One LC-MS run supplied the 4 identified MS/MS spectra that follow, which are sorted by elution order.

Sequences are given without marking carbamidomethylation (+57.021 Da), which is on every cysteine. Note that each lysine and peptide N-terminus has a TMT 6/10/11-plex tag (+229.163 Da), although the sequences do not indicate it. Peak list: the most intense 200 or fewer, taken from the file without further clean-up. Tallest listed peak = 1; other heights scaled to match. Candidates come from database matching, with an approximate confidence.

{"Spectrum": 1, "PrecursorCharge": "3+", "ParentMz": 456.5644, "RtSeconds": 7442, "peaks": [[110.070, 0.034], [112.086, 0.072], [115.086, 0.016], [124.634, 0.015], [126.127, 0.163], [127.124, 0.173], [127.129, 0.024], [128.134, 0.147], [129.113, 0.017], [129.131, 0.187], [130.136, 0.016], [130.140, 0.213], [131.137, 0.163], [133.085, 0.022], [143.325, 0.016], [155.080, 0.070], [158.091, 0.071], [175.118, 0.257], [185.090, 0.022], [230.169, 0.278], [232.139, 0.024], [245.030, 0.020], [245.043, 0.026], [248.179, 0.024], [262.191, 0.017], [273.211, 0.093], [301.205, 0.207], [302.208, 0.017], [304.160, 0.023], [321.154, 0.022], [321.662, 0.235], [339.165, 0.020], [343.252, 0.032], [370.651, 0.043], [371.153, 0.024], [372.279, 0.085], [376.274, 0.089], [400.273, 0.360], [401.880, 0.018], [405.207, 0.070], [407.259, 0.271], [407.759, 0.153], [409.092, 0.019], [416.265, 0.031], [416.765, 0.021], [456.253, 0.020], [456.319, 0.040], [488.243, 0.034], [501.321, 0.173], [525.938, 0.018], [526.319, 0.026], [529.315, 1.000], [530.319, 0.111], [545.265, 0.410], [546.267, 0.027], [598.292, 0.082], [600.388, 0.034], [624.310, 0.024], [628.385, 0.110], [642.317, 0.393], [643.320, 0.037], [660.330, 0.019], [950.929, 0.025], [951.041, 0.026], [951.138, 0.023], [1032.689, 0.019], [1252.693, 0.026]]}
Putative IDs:
* AVEVPGT[Phospho]TER, probability 0.95
PTMs: phosphorylation on T7
Chemical formula: C52[13C]4H96N14[15N]O22P
Backbone bonds with an ion: 7 of 9
Source protein: Protein Flattop homolog (CFAP126, A8IVJ1)
Residues: 123-132
Organism: Chlamydomonas reinhardtii
Order not fixed by the main ion series: P5-T7
Matched peaks:
- 175.118: y1
- 304.160: y2
- 405.207: y3
- 370.651: y6++
- 301.205: b1
- 400.273: b2
- 529.315: b3
- 628.385: b4
- 158.091: y1-NH3
- 488.243: y4-H3PO4
- 545.265: y5-H3PO4
- 642.317: y6-H3PO4
- 321.662: y6-H3PO4++
- 273.211: a1
- 372.279: a2
- 501.321: a3
- 600.388: a4
- 155.080: internal-PG
- 112.086: R-NH3 immonium
- 129.113: R immonium
- 230.169: whole tag
- 126.127: tag reporter
- 127.124: tag reporter
- 127.129: tag reporter
- 128.134: tag reporter
- 129.131: tag reporter
- 130.136: tag reporter
- 130.140: tag reporter
- 131.137: tag reporter
- 302.208: b1 isotope
- 371.153: y6++ isotope
- 530.319: b3 isotope
- 546.267: y5-H3PO4 isotope
- 643.320: y6-H3PO4 isotope

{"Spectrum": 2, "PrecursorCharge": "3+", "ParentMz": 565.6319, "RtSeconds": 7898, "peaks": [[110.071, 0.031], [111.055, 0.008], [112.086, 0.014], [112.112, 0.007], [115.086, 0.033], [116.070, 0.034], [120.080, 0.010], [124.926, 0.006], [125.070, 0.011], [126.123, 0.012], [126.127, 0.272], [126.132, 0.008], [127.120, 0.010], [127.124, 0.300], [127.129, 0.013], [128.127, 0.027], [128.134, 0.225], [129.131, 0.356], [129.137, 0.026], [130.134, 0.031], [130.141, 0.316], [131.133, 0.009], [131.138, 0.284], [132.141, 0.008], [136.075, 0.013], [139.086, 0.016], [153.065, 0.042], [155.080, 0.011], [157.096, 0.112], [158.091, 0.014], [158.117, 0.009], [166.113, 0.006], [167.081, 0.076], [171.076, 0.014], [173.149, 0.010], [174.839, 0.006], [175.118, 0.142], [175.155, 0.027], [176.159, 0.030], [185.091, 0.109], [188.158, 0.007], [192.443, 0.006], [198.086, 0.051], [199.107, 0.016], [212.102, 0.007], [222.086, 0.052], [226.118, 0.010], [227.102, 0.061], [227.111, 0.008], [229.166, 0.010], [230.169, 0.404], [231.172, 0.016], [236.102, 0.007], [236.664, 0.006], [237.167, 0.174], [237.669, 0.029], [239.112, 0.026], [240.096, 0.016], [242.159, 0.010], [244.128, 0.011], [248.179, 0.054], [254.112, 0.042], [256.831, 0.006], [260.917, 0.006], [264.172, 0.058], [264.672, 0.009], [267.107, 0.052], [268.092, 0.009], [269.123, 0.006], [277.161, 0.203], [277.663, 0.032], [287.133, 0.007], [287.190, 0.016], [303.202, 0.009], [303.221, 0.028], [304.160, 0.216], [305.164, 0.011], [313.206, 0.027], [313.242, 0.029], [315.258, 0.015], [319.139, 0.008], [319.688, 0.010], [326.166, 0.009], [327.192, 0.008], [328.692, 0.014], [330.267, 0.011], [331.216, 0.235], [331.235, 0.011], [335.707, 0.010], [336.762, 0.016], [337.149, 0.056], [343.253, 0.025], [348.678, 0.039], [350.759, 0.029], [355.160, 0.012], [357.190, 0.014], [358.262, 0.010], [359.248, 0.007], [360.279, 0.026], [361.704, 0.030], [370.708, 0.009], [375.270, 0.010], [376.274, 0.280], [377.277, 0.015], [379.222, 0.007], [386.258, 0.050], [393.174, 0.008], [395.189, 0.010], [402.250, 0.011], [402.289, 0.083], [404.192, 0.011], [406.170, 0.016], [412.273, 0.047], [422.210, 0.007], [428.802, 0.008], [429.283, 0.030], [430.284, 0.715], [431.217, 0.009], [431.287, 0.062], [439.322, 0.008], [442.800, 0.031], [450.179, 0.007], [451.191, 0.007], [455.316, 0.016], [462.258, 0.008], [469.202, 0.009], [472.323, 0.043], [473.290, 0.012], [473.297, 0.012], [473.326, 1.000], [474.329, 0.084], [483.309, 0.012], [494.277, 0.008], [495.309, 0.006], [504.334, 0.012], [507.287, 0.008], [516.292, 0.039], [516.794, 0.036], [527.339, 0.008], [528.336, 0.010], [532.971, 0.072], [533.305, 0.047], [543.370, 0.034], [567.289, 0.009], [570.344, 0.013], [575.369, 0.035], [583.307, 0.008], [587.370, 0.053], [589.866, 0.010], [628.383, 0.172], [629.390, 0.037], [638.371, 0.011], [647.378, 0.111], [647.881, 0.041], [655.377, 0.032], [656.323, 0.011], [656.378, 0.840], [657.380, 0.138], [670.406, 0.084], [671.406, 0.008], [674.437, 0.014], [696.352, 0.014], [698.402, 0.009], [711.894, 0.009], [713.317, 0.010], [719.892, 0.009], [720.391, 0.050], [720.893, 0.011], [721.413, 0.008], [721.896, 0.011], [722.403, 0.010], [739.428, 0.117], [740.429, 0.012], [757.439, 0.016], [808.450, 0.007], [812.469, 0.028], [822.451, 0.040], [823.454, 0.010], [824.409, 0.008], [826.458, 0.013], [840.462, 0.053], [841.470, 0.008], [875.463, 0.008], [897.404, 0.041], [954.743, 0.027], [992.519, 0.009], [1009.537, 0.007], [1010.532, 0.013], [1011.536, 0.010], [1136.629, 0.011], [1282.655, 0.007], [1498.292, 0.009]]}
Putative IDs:
* TVPEPSST[Phospho]NPK, probability 0.90
* TVPEPSS[Phospho]TNPK, probability 0.05
PTMs: phosphorylation on T8
Chemical formula: C65[13C]8H122N15[15N]2O26P
Backbone bonds with an ion: 8 of 10
Source protein: Cilia- and flagella-associated protein 52 (CHLRE_12g489750v5, A0A2K3D260)
Residues: 267-277
Organism: Chlamydomonas reinhardtii
Order not fixed by the main ion series: P5-S6, S7-T8
Matched peaks (best match):
- 376.274: y1
- 473.326: y2
- 237.167: y2++
- 587.370: y3
- 331.216: b1
- 430.284: b2
- 527.339: b3
- 656.378: b4
- 840.462: b6
- 358.262: y1-H2O
- 359.248: y1-NH3
- 455.316: y2-H2O
- 570.344: y3-NH3
- 670.406: y4-H3PO4
- 335.707: y4-H3PO4++
- 757.439: y5-H3PO4
- 379.222: y5-H3PO4++
- 412.273: b2-H2O
- 638.371: b4-H2O
- 822.451: b6-H2O
- 1010.532: b8-H3PO4
- 303.221: a1
- 402.289: a2
- 628.383: a4
- 812.469: a6
- 532.971: precursor-H3PO4+++
- 157.096: internal-PS-CO
- 167.081: internal-PS-H2O
- 185.091: internal-PS
- 199.107: internal-PE-CO
- 212.102: internal-NP
- 227.102: internal-PE
- 230.169: whole tag
- 126.123: tag reporter
- 126.127: tag reporter
- 126.132: tag reporter
- 127.120: tag reporter
- 127.124: tag reporter
- 127.129: tag reporter
- 128.127: tag reporter
- 128.134: tag reporter
- 129.131: tag reporter
- 129.137: tag reporter
- 130.134: tag reporter
- 130.141: tag reporter
- 131.133: tag reporter
- 131.138: tag reporter
- 132.141: tag reporter isotope
- 231.172: whole tag isotope
- 237.669: y2++ isotope
- 377.277: y1 isotope
- 431.287: b2 isotope
- 474.329: y2 isotope
- 533.305: precursor-H3PO4+++ isotope
- 629.390: a4 isotope
- 657.380: b4 isotope
- 671.406: y4-H3PO4 isotope
- 823.454: b6-H2O isotope
- 841.470: b6 isotope
- 1011.536: b8-H3PO4 isotope

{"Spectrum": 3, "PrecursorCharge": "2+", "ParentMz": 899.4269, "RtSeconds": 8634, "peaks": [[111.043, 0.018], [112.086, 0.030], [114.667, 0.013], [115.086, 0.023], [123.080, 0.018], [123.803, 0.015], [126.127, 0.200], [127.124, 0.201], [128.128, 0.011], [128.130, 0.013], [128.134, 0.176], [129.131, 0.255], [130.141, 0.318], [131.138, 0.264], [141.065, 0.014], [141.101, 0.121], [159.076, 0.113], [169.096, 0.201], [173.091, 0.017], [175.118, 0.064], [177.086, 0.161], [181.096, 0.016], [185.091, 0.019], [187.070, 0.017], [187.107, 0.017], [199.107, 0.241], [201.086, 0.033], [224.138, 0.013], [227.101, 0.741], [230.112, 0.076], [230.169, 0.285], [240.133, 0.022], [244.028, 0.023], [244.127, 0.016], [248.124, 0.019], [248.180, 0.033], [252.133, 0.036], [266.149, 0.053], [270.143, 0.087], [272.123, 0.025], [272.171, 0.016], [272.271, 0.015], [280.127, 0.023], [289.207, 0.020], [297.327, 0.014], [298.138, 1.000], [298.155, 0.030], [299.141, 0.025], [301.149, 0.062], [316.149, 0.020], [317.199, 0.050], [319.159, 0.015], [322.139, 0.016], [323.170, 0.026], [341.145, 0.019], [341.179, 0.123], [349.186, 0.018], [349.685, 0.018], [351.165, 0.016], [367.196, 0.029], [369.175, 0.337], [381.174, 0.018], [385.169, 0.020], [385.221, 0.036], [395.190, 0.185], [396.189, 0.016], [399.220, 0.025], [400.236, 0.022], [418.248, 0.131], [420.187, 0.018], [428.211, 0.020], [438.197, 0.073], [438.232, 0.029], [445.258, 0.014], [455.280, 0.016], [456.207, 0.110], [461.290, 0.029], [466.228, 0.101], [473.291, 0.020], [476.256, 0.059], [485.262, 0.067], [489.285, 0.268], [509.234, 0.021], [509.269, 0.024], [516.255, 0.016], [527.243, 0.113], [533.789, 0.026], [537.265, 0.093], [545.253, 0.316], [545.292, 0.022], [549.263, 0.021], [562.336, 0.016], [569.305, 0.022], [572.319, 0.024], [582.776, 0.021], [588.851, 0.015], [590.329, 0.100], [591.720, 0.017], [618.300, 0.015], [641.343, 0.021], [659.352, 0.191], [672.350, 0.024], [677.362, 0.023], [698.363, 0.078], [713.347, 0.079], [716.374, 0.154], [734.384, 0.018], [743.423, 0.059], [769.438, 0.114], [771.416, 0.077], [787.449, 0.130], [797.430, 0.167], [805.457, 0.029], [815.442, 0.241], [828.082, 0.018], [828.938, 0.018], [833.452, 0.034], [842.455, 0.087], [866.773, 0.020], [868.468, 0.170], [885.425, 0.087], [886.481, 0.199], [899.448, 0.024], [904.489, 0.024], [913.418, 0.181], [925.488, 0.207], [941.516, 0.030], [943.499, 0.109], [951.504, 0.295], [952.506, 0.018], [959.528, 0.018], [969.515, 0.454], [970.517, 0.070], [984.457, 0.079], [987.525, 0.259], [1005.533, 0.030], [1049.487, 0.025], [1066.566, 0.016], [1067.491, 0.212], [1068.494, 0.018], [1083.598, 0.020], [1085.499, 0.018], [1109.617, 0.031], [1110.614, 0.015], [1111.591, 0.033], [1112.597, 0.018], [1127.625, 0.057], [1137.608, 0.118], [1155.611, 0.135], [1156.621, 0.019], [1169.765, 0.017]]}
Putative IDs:
* STATS[Phospho]GVATPAPEAASA, probability 0.95
PTMs: phosphorylation on S5
Chemical formula: C69[13C]4H122N18[15N]O31P
Backbone bonds with an ion: 11 of 16
Source protein: serine--tRNA ligase (CHLRE_03g189400v5, A8IRT6)
Residues: 456-472
Organism: Chlamydomonas reinhardtii
Order not fixed by the main ion series: S5-V7, P10-A11, P12-E13, S16-A17
Matched peaks:
- 177.086: y2
- 248.124: y3
- 319.159: y4
- 545.253: y6
- 713.347: y8
- 885.425: y10
- 317.199: b1
- 418.248: b2
- 489.285: b3
- 590.329: b4
- 913.418: b7
- 984.457: b8
- 1085.499: b9
- 159.076: y2-H2O
- 230.112: y3-H2O
- 301.149: y4-H2O
- 527.243: y6-H2O
- 400.236: b2-H2O
- 572.319: b4-H2O
- 659.352: b5-H3PO4
- 716.374: b6-H3PO4
- 815.442: b7-H3PO4
- 886.481: b8-H3PO4
- 987.525: b9-H3PO4
- 1067.491: b9-H2O
- 1155.611: b11-H3PO4
- 289.207: a1
- 461.290: a3
- 562.336: a4
- 252.133: internal-ATP-H2O
- 266.149: internal-PAP
- 270.143: internal-ATP
- 272.123: internal-EAA
- 280.127: internal-APE-H2O
- 298.138: internal-APE
- 341.179: internal-ATPA
- 367.196: internal-TPAP
- 369.175: internal-APEA
- 395.190: internal-PAPE
- 456.207: internal-PEAAS
- 466.228: internal-PAPEA
- 537.265: internal-PAPEAA
- 230.169: whole tag
- 126.127: tag reporter
- 127.124: tag reporter
- 128.128: tag reporter
- 128.130: tag reporter
- 128.134: tag reporter
- 129.131: tag reporter
- 130.141: tag reporter
- 131.138: tag reporter
- 299.141: internal-APE isotope
- 1068.494: b9-H2O isotope
- 1156.621: b11-H3PO4 isotope

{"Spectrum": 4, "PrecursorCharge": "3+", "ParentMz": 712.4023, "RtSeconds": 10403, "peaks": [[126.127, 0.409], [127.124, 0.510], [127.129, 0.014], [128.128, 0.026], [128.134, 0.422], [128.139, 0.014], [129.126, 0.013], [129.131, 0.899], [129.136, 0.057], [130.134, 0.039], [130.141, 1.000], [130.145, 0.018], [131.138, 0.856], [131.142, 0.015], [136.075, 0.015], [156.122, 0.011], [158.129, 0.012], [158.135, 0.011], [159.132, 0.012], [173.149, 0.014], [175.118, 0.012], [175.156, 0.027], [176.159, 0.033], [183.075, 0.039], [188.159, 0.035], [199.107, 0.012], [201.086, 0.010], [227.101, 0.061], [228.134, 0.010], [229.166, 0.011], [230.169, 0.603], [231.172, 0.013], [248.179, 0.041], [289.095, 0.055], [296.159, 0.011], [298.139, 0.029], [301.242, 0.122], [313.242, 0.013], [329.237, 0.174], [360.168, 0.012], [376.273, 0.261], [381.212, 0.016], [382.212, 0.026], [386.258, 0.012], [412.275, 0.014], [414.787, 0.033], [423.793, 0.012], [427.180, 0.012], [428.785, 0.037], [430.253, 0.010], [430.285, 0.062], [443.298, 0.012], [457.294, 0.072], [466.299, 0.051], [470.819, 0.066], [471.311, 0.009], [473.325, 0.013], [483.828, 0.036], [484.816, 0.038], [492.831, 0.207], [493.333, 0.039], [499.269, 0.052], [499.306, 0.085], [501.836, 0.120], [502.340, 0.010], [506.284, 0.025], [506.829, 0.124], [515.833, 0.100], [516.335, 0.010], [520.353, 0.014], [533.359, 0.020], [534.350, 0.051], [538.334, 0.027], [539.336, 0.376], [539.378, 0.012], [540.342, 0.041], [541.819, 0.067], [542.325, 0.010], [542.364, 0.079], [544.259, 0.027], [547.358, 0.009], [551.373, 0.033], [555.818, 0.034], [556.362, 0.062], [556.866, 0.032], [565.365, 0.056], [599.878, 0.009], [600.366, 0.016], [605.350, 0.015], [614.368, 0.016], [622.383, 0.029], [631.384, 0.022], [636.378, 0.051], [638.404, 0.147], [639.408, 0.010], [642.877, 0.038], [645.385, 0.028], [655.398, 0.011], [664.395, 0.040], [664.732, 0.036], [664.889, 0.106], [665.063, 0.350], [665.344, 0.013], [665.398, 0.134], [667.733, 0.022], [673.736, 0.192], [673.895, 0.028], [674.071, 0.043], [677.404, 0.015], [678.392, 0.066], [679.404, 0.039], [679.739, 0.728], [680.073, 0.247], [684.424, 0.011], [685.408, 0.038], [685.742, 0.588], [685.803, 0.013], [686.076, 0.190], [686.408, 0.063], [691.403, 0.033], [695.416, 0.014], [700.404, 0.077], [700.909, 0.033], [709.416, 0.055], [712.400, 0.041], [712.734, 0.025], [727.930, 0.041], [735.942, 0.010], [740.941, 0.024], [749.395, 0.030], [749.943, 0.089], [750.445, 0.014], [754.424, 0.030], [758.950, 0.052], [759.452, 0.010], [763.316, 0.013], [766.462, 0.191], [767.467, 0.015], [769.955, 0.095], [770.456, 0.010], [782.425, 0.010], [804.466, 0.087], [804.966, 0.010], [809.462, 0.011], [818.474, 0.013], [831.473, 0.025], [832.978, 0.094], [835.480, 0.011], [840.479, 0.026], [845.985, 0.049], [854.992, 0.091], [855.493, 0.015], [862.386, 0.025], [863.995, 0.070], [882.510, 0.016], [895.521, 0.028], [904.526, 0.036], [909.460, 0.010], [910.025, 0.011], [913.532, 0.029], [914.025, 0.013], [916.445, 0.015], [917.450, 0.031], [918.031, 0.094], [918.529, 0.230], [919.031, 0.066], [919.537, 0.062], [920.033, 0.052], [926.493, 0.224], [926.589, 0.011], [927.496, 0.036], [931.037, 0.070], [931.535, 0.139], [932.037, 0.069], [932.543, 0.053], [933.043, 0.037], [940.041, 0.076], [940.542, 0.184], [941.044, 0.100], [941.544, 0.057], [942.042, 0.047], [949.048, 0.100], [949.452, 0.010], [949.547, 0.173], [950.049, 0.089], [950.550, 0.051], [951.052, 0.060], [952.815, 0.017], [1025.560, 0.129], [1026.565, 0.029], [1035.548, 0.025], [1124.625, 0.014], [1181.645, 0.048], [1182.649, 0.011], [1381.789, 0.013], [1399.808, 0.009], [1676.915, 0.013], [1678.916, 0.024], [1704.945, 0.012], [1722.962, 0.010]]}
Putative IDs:
* VTS[Phospho]KGVVCGAVYK, probability 0.99
PTMs: phosphorylation on S3
Chemical formula: C84[13C]12H163N19[15N]3O27PS
Backbone bonds with an ion: 11 of 12
Source protein: Uncharacterized protein (CHLRE_16g680700v5, A8J3W1)
Residues: 266-278
Organism: Chlamydomonas reinhardtii
Order not fixed by the main ion series: G9-A10
Matched peaks:
- 376.273: y1
- 539.336: y2
- 638.404: y3
- 766.462: y5
- 926.493: y6
- 1025.560: y7
- 1124.625: y8
- 1181.645: y9
- 769.955: y10++
- 329.237: b1
- 430.285: b2
- 506.284: b5++
- 555.818: b6++
- 605.350: b7++
- 749.395: b10++
- 909.460: y6-NH3
- 804.466: y11-H3PO4++
- 854.992: y12-H3PO4++
- 412.275: b2-H2O
- 499.306: b3-H3PO4
- 428.785: b4-H3PO4++
- 457.294: b5-H3PO4++
- 506.829: b6-H3PO4++
- 556.362: b7-H3PO4++
- 636.378: b8-H3PO4++
- 664.889: b9-H3PO4++
- 1399.808: b10-H3PO4
- 700.404: b10-H3PO4++
- 749.943: b11-H3PO4++
- 831.473: b12-H3PO4++
- 301.242: a1
- 679.739: precursor-H3PO4+++
- 712.400: precursor+++
- 228.134: internal-GAV
- 289.095: internal-CGA
- 136.075: Y immonium
- 230.169: whole tag
- 126.127: tag reporter
- 127.124: tag reporter
- 127.129: tag reporter
- 128.128: tag reporter
- 128.134: tag reporter
- 128.139: tag reporter
- 129.126: tag reporter
- 129.131: tag reporter
- 129.136: tag reporter
- 130.134: tag reporter
- 130.141: tag reporter
- 130.145: tag reporter
- 131.138: tag reporter
- 131.142: tag reporter
- 231.172: whole tag isotope
- 540.342: y2 isotope
- 556.866: b7-H3PO4++ isotope
- 639.408: y3 isotope
- 680.073: precursor-H3PO4+++ isotope
- 700.909: b10-H3PO4++ isotope
- 712.734: precursor+++ isotope
- 750.445: b11-H3PO4++ isotope
- 767.467: y5 isotope
- 770.456: y10++ isotope
- 804.966: y11-H3PO4++ isotope
- 855.493: y12-H3PO4++ isotope
- 927.496: y6 isotope
- 1026.565: y7 isotope
- 1182.649: y9 isotope

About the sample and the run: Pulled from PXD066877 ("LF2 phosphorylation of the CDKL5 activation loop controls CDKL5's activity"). The sample derives from Chlamydomonas reinhardtii. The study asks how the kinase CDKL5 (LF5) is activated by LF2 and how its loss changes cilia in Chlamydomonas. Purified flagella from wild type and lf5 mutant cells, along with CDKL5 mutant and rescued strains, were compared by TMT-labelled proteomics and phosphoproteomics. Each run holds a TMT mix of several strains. Experimental condition: method: TMT 6-plex, Q Exactive Plus. Peptides were generated by digestion with trypsin. Ions fragmented via HCD.